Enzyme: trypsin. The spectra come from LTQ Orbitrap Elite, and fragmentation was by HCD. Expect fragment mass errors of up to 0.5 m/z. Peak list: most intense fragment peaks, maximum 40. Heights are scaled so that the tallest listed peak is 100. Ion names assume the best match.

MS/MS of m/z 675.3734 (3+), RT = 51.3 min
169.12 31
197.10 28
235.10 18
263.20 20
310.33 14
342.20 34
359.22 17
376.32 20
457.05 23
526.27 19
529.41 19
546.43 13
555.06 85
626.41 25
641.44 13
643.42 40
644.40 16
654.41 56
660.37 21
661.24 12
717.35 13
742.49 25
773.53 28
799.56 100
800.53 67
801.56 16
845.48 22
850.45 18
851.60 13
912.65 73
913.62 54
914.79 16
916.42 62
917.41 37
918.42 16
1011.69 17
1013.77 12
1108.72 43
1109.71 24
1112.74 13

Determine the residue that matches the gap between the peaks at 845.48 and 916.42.
The gap is 70.94, which matches alanine (A), residue mass 71.04.

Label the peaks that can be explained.
359.22  y3
529.41  y5
643.42  y6
742.49  y7
799.56  y8
912.65  y9
457.05  y9++
1011.69  y10
1108.72  y11
555.06  y11++
654.41  y14++
263.20  b2
717.35  b6
845.48  b8
916.42  b9
626.41  y6-NH3
342.20  b3-H2O
235.10  a2
644.40  y6 iso1
800.53  y8 iso1
913.62  y9 iso1
917.41  b9 iso1
1109.71  y11 iso1

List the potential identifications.
FDPDELAGAPVLGVNGLVIK
Reliability: confident, 99%